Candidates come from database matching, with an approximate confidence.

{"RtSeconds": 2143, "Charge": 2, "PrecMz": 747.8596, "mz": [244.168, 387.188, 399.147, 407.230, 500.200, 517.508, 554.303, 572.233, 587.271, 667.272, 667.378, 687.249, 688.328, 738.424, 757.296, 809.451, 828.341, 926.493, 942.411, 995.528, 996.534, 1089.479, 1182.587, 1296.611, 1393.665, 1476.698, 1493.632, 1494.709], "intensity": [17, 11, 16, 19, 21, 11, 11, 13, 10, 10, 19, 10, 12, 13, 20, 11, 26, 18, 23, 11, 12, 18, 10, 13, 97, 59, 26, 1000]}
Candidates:
1. TPDGEADAALFYPK - 0.99
Modified residues: none; Elemental formula: C68H99N15O23; Calculated mass: 1493.7038 Da; Mass error: +0.5 ppm; Intensity explained: 85%; Bonds covered: 9 of 13; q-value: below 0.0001; Residues whose order the peaks leave open: D3-E5, A6-D7, P13-K14
Peak assignments: y2 244.17, y3 407.23, b5 500.20, y4 554.30, y5 667.38, y13-H2O++ 688.33, y6 738.42, b8 757.30, y7 809.45, b9 828.34, y9 995.53, y9 M+1 996.53, y12 1296.61, y13 1393.67, prec 1494.71

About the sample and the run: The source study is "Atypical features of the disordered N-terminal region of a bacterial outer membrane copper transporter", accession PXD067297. The sample analysed here came from Caulobacter vibrioides NA1000. Protease for the digest: trypsin. Measurements were performed with timsTOF Pro as the instrument.